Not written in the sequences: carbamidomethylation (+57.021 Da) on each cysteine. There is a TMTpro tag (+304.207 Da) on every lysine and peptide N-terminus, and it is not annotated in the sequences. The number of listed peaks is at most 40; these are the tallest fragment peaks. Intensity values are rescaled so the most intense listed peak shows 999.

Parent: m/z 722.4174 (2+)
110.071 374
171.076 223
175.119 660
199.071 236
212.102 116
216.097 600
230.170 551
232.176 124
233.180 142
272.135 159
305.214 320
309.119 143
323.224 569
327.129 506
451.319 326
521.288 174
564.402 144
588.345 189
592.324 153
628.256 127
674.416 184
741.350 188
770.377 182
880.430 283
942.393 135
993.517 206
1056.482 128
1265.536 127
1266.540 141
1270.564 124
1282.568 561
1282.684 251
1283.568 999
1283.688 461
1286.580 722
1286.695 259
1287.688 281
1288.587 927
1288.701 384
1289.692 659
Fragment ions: 305.214 tag ion; 451.319 y1; 521.288 b2; 564.402 y2; 592.324 b3; 880.430 b6; 993.517 b7
Best match: SEASSNLK [90%]
PTMs: only the fixed ones
Chemical formula: C49[13C]14H108N12[15N]4O21
Mass error: -1.6 ppm
Source protein: Inverted formin-2 (INF2, Q27J81)
Order not shown by the fragments: S1-E2, S4-N6

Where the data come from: Biological source: Homo sapiens. Protein digestion was performed with trypsin. Peptides were fragmented with HCD and the spectra were recorded on Orbitrap Exploris 480.